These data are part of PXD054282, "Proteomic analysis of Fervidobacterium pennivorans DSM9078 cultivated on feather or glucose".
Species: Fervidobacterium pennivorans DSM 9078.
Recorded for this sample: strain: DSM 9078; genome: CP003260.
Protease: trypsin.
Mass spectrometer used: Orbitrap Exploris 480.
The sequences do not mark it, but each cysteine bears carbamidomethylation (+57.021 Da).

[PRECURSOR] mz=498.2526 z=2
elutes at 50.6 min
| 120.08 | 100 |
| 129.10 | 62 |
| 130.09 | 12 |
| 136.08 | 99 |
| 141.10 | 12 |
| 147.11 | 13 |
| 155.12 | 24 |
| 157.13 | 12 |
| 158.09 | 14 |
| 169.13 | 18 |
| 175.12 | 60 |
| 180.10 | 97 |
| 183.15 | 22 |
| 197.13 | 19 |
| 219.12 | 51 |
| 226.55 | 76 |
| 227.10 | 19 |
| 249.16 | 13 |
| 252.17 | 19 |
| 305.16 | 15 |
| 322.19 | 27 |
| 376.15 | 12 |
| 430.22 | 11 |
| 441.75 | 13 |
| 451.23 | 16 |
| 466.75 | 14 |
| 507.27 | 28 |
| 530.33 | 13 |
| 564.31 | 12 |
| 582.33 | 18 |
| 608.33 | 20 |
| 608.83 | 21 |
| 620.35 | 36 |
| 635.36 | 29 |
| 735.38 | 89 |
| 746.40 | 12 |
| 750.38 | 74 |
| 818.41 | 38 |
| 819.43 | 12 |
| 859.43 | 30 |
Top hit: LM(+15.99)DLNAFR
Estimated probability: 99%
Modifications: oxidation on M2
Chemical formula: C43H70N12O13S
Mass error: +0.0 ppm
Bonds covered: 5 of 7
Taxon: Fervidobacterium pennivorans
Residues the ladder does not order: L1-M2, N5-A6
Annotated peaks:
m/z 175.12: y1
m/z 322.19: y2
m/z 507.27: y4
m/z 620.35: y5
m/z 735.38: y6
m/z 376.15: b3
m/z 158.09: y1-NH3
m/z 305.16: y2-NH3
m/z 197.13: b2-CH4SO
m/z 120.08: imm F